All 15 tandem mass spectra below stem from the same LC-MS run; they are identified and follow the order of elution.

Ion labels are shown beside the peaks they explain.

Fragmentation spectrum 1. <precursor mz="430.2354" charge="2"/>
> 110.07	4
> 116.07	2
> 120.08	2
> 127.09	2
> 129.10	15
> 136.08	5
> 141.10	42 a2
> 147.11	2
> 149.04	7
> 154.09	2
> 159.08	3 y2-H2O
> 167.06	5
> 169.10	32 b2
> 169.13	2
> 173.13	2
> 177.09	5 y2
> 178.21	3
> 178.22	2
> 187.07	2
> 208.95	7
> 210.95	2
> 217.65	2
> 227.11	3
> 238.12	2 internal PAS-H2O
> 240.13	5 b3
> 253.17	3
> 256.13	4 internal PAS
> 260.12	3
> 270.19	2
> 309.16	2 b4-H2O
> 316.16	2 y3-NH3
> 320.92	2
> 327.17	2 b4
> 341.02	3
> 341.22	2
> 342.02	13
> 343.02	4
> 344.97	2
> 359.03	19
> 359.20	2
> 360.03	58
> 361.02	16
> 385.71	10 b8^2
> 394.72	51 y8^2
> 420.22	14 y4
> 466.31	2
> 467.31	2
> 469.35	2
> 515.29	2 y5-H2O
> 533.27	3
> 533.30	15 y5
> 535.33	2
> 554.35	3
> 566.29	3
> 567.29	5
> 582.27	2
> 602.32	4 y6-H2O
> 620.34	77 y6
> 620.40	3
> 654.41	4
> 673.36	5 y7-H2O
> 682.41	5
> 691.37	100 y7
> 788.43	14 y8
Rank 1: APASLSRSA
Estimated probability: 0.99

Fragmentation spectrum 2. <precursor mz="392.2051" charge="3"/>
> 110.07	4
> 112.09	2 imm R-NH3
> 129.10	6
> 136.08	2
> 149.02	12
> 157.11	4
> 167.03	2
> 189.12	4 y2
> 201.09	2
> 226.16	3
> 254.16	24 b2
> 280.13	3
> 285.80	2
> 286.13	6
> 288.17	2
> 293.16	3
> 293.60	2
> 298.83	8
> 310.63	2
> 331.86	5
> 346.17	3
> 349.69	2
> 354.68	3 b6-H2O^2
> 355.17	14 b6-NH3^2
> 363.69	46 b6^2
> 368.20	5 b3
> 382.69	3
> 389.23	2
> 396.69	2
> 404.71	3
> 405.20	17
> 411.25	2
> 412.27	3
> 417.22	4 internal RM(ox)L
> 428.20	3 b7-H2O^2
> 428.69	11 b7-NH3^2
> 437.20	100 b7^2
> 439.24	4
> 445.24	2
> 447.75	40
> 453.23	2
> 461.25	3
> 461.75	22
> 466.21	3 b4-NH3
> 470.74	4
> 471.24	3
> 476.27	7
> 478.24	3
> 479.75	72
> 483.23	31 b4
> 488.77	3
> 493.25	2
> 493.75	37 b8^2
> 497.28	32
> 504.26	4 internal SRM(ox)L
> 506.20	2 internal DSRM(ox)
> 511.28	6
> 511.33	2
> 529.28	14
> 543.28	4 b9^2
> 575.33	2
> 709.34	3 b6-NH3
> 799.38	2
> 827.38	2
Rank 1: RPNDSRM(ox)LVA
Estimated probability: 0.99

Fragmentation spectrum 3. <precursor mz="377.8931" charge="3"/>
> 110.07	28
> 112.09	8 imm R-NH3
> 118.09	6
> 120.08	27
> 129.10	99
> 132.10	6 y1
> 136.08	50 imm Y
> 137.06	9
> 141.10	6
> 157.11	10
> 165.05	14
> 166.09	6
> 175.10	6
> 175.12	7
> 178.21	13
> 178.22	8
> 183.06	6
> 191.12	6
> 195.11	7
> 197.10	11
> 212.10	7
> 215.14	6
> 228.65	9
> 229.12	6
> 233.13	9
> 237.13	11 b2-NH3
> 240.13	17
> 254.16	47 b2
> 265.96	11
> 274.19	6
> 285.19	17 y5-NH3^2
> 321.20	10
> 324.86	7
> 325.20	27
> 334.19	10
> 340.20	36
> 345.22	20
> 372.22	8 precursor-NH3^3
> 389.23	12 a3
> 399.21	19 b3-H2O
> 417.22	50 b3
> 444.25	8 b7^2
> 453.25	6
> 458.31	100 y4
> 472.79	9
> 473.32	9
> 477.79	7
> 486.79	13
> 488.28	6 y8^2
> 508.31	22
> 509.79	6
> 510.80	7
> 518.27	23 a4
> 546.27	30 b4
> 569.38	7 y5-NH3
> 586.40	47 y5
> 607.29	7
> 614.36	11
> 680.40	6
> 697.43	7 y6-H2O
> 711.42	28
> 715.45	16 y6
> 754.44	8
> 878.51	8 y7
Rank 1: RPYEKGRLI
Estimated probability: 0.99

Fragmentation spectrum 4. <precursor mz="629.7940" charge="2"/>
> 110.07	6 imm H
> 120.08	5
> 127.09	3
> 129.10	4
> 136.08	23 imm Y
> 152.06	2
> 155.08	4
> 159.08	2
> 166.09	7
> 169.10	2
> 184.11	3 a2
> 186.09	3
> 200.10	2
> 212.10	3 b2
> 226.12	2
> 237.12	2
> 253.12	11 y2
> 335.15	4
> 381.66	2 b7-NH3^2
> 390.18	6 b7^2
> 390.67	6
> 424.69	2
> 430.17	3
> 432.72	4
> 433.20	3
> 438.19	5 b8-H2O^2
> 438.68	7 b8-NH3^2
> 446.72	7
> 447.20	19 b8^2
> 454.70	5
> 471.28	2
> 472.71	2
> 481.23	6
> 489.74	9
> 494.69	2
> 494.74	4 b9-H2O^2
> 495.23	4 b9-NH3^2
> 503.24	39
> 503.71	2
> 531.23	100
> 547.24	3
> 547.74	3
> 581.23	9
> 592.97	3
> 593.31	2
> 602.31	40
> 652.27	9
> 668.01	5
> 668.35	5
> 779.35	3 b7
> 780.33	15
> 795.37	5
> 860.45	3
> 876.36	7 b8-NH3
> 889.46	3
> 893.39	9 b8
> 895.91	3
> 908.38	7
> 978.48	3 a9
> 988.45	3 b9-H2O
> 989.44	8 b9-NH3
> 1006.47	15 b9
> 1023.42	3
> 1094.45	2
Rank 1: NPSQTHNNLYA
Estimated probability: 0.90
Likely interfering peptide: AQHDEAQQNAF (2+), giving y1 166.09, b2 200.10, y2 237.12, b5 581.23, b6 652.27, b7 780.33, b8 908.38

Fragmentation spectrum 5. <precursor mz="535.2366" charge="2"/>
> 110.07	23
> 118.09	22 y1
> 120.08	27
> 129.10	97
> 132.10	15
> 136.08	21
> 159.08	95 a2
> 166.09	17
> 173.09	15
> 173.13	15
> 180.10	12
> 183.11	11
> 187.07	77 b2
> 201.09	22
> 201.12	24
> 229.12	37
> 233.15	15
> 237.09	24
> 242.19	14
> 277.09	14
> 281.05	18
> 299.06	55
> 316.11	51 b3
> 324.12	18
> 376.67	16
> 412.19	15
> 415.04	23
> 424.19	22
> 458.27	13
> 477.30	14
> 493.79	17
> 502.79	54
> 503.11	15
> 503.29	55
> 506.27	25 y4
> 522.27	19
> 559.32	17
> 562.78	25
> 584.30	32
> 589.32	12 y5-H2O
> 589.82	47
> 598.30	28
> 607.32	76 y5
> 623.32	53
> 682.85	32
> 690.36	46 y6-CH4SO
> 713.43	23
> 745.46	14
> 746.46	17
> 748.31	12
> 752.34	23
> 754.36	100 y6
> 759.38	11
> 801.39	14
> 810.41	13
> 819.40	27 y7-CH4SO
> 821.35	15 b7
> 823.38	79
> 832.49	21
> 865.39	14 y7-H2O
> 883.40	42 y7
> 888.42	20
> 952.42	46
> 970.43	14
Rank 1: DAEM(ox)TTRMV
Estimated probability: 0.90
Close rivals: DAEMTTRM(ox)V (confidence 0.05)
The fragments leave the site open.

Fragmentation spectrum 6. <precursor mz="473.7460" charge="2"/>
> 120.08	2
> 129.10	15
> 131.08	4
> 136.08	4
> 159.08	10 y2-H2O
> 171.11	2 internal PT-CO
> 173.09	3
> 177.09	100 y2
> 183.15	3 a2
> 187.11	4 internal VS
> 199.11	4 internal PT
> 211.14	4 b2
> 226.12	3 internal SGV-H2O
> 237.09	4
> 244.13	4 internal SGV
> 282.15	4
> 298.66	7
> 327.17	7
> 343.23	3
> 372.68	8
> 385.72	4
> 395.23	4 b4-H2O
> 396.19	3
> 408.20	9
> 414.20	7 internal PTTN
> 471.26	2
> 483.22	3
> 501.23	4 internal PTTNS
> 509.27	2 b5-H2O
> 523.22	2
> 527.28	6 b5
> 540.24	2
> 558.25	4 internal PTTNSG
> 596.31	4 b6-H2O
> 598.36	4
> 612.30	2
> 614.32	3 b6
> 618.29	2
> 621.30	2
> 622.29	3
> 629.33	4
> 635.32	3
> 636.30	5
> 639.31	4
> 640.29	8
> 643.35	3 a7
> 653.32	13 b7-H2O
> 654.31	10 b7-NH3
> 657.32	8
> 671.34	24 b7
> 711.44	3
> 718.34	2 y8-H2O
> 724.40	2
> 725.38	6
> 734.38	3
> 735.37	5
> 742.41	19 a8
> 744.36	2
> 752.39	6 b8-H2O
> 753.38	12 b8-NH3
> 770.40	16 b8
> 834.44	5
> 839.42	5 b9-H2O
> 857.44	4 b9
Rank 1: LPTTNSGVSA
Estimated probability: 0.98

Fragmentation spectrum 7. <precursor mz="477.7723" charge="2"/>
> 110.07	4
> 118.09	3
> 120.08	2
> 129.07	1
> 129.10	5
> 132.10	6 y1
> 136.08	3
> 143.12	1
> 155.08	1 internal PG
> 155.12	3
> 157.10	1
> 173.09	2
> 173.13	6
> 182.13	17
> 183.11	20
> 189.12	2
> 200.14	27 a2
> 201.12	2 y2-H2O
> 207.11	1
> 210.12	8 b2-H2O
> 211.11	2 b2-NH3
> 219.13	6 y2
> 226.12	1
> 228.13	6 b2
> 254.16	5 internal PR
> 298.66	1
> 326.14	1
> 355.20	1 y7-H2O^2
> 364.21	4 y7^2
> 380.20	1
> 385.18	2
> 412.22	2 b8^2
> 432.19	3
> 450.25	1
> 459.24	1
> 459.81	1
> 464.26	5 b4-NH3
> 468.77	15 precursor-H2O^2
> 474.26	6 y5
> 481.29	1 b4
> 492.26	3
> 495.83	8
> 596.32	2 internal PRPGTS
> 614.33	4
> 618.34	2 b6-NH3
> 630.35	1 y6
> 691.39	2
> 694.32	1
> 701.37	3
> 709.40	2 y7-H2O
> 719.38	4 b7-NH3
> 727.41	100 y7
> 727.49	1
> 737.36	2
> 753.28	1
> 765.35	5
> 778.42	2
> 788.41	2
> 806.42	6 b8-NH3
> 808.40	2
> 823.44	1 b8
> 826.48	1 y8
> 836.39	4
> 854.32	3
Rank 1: QVPRPGTSL
Estimated probability: 0.99

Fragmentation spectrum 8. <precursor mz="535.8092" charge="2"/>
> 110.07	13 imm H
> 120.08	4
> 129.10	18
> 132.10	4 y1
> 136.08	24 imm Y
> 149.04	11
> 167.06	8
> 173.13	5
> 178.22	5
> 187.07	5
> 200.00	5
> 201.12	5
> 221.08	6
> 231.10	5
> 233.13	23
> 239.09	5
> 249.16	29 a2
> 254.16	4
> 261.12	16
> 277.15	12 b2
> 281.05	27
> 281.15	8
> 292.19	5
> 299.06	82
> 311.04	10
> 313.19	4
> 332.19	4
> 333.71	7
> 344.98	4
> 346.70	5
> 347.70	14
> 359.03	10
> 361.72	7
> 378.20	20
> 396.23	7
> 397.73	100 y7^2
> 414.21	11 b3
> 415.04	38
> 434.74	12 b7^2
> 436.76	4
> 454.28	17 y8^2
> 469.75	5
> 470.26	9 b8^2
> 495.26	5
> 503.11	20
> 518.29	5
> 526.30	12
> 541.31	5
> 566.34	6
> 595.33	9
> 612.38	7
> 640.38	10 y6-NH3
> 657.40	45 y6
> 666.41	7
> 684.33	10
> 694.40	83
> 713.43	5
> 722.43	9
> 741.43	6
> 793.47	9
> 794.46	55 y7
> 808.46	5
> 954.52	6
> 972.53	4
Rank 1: YLHGRLQAL
Estimated probability: 0.99

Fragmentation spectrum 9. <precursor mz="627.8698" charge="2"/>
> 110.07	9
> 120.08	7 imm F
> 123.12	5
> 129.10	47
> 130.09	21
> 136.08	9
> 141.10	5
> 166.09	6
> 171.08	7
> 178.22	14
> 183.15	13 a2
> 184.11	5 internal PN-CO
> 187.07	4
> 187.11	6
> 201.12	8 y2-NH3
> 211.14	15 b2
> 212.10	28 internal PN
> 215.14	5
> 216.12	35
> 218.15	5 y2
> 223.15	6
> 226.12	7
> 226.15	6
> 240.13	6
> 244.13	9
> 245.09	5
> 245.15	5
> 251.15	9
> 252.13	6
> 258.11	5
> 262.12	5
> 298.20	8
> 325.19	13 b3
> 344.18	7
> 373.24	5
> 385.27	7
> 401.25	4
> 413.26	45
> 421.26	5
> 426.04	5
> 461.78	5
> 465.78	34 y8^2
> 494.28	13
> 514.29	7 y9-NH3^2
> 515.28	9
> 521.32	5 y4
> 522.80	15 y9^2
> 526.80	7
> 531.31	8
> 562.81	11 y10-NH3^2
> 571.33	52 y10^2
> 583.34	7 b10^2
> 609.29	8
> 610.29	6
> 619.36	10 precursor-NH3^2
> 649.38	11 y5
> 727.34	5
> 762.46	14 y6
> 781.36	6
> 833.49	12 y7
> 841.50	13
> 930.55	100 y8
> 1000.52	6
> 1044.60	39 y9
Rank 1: LPNPALQRFKA
Estimated probability: 0.99

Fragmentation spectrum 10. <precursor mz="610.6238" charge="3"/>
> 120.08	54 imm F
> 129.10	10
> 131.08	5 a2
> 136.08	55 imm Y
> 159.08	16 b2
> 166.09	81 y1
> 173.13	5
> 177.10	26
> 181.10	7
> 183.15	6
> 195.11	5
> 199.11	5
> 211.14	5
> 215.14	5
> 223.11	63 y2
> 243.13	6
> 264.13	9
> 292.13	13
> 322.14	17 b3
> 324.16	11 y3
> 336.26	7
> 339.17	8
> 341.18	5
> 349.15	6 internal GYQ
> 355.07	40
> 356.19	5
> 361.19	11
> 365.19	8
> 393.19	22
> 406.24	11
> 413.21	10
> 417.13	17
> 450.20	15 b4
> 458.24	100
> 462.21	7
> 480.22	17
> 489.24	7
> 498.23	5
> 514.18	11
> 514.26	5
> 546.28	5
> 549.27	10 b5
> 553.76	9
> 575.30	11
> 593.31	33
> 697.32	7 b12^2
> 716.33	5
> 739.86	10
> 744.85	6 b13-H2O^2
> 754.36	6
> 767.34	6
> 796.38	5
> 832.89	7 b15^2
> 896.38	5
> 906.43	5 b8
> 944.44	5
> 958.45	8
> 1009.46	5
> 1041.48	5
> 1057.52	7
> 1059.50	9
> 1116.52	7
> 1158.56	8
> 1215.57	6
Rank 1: TGYQVDKNKDDELTGF
Estimated probability: 0.99

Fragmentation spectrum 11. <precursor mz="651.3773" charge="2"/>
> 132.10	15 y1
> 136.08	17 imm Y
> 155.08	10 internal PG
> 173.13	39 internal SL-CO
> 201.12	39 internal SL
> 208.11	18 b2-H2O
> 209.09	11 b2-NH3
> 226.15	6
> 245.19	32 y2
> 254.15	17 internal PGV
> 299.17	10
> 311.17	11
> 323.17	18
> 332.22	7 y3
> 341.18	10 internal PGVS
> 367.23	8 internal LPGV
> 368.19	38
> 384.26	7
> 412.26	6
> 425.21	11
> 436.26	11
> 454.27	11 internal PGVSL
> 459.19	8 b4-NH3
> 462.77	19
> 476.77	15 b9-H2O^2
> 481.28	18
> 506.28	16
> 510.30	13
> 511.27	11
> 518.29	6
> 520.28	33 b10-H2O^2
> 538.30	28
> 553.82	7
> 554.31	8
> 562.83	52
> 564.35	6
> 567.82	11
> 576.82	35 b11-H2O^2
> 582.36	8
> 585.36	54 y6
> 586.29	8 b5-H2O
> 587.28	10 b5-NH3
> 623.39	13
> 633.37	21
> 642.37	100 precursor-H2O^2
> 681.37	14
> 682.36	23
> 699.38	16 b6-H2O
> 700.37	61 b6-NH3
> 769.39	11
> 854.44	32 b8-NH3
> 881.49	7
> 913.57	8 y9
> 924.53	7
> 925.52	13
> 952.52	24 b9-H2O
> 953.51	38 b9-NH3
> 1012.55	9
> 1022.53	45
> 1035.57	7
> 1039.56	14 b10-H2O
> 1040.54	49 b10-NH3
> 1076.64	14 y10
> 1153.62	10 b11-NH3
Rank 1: QPYSKLPGVSLL
Estimated probability: 0.99

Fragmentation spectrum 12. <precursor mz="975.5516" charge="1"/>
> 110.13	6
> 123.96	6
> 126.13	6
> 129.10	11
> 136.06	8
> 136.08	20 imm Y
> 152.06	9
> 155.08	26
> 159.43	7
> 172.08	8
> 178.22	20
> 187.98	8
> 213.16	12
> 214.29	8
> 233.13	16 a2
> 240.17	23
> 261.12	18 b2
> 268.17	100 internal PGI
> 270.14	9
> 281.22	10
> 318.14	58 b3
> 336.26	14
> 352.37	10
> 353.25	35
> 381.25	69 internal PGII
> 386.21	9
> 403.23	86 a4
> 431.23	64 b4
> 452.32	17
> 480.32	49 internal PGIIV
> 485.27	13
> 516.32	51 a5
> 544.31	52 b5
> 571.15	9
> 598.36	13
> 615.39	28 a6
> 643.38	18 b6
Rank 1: YPGIIVSNI
Estimated probability: 0.95

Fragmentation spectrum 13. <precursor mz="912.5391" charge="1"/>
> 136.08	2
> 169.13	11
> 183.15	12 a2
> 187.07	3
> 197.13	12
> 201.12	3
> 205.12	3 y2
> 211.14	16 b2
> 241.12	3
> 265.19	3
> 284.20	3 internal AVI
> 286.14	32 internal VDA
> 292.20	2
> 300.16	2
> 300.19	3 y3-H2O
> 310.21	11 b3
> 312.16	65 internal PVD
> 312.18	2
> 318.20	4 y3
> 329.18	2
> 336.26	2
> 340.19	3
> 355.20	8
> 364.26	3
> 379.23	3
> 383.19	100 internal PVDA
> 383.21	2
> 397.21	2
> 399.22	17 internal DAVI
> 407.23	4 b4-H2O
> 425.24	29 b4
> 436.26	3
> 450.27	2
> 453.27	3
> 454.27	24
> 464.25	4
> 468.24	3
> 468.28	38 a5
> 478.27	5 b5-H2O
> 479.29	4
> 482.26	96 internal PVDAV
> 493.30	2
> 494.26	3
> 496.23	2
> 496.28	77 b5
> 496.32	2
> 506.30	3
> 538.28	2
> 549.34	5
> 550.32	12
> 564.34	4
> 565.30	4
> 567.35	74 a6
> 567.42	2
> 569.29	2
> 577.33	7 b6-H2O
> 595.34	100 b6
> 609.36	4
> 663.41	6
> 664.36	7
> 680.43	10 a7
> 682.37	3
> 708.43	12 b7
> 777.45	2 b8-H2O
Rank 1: LPVDAVISV
Estimated probability: 0.99

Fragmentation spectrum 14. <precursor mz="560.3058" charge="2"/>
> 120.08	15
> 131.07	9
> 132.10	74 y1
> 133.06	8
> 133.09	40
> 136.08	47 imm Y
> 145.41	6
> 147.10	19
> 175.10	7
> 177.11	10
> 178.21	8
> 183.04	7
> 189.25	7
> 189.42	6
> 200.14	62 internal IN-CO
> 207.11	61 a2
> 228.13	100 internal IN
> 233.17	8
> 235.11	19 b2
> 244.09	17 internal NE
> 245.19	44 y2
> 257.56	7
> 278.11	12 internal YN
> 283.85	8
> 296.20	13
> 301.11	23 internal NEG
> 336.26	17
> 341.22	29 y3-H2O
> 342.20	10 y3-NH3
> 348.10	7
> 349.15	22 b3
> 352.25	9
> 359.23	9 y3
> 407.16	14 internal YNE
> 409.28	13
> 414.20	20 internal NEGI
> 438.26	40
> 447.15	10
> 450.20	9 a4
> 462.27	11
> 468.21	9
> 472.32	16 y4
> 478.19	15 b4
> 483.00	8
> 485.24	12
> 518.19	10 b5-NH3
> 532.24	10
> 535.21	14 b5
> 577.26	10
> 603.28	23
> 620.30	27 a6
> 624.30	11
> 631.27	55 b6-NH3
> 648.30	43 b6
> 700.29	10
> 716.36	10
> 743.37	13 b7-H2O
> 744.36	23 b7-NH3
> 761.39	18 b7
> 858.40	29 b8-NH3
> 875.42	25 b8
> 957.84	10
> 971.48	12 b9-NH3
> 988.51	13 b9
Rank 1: AYNEGIINLL
Estimated probability: 0.99

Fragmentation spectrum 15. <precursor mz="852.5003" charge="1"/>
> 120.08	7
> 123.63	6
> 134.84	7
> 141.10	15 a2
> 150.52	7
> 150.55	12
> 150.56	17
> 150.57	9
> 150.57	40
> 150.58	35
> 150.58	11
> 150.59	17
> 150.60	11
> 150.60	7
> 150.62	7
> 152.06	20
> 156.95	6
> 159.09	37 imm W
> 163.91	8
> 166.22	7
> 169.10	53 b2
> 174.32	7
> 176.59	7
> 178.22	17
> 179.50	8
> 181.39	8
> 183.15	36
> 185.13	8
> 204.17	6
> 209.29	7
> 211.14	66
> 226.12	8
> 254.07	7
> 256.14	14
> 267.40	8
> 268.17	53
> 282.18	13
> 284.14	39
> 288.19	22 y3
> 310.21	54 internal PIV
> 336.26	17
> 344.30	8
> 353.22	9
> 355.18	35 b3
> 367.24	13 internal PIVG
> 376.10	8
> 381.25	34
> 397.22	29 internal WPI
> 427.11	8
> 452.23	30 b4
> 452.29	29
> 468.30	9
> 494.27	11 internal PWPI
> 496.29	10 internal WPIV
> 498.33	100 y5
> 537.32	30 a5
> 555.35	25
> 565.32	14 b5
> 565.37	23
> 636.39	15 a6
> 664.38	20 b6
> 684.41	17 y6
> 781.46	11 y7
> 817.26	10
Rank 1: APWPIVGL
Estimated probability: 0.99

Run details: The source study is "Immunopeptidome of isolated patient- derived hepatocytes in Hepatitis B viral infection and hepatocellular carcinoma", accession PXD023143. Source organism: Homo sapiens. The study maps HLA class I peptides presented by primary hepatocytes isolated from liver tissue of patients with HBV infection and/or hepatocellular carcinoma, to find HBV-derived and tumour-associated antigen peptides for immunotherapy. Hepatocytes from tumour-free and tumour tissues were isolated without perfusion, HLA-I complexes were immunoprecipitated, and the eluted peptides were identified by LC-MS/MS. Recorded for this sample: extract: HLA-I bound peptides (immunoprecipitation). Prep note: protease digestion skipped. For these measurements the instrument was Orbitrap Fusion Lumos and fragmentation was done by HCD.